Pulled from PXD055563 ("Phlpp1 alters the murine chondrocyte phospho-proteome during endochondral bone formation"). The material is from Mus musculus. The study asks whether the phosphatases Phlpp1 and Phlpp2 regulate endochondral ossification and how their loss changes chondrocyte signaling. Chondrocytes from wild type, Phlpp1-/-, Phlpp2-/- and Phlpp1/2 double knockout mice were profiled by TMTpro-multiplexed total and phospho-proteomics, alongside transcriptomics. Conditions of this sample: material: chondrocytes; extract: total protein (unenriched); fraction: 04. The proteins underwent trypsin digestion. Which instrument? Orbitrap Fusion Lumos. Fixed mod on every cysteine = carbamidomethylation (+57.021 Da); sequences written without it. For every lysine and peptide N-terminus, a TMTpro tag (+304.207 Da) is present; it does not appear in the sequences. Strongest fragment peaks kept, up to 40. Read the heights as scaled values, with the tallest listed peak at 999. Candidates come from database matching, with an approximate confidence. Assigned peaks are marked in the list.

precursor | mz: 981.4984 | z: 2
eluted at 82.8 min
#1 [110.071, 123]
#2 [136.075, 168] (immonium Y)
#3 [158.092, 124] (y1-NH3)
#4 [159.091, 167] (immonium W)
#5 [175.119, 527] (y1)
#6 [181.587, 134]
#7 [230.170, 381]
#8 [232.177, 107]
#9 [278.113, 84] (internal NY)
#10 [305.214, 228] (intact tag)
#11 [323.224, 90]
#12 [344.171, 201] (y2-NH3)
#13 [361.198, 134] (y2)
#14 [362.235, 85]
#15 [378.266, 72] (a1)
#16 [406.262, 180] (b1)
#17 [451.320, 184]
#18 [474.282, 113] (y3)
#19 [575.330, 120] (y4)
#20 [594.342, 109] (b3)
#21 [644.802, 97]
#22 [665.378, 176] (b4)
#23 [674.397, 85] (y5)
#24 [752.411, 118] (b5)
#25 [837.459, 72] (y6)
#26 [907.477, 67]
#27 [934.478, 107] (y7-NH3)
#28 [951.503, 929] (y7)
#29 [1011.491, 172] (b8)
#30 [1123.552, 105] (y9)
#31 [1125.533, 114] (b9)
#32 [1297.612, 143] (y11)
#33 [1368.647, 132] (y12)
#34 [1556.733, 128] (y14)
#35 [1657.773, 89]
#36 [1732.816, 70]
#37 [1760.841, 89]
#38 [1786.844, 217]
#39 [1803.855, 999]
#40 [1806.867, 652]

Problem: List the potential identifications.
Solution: TSTASSGDNYVTLWR
Confidence: 0.99

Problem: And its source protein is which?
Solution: Protein furry homolog (Fry, E9Q8I9), residues 902 to 916.